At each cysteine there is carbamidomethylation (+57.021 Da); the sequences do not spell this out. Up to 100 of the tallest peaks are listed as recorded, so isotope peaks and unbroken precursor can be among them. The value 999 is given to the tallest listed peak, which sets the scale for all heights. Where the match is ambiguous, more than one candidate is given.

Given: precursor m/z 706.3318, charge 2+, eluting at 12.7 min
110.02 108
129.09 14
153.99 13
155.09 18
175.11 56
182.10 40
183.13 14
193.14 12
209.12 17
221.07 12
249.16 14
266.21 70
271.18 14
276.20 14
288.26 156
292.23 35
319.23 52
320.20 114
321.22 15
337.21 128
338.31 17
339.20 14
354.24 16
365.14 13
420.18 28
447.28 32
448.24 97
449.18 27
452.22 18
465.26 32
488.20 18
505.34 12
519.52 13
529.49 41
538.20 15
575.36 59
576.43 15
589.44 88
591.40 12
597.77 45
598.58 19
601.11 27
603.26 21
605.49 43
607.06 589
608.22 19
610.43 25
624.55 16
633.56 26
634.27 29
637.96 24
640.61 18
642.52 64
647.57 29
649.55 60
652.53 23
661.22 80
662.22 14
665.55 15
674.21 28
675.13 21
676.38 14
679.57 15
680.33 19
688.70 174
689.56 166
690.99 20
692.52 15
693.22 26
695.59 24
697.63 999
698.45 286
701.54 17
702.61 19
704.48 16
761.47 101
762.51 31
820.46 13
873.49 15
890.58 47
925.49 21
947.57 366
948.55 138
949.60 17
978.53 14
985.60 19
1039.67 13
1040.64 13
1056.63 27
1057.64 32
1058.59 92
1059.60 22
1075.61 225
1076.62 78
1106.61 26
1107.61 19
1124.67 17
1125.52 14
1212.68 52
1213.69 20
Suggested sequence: QAHQGEGESAEIR - firm
Modifications: none
Monoisotopic mass: 1410.6488 Da
Mass error: +0.2 ppm
Explained intensity: 64%
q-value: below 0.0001
From protein: FUSE-binding protein 2 / KH-type splicing regulatory protein (FUBP2, A0A125YI48)
Location: 195-207
Protein's organism: Toxoplasma gondii
Peaks accounted for:
m/z 175.11: y(1)
m/z 288.26: y(2)
m/z 575.36: y(5)
m/z 761.47: y(7)
m/z 890.58: y(8)
m/z 947.57: y(9)
m/z 1075.61: y(10)
m/z 1212.68: y(11)
m/z 607.06: y(11)(2+)
m/z 642.52: y(12)(2+)
m/z 337.21: b(3)
m/z 465.26: b(4)
m/z 1057.64: y(10)-H2O
m/z 1058.59: y(10)-NH3
m/z 182.10: b(2)-H2O
m/z 319.23: b(3)-H2O
m/z 320.20: b(3)-NH3
m/z 447.28: b(4)-H2O
m/z 448.24: b(4)-NH3
m/z 634.27: b(6)-NH3
m/z 1106.61: b(11)-H2O
m/z 697.63: prec-H2O(2+)
m/z 110.02: imm. H
m/z 449.18: b(4)-NH3 iso1
m/z 576.43: y(5) iso1
m/z 762.51: y(7) iso1
m/z 948.55: y(9) iso1
m/z 1059.60: y(10)-NH3 iso1
m/z 1076.62: y(10) iso1
m/z 1107.61: b(11)-H2O iso1
m/z 1213.69: y(11) iso1

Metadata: The biological source of the sample is Toxoplasma gondii. Digestion enzyme: trypsin. Instrument | Orbitrap Eclipse. Fragment m/z values are accurate only to about 0.5.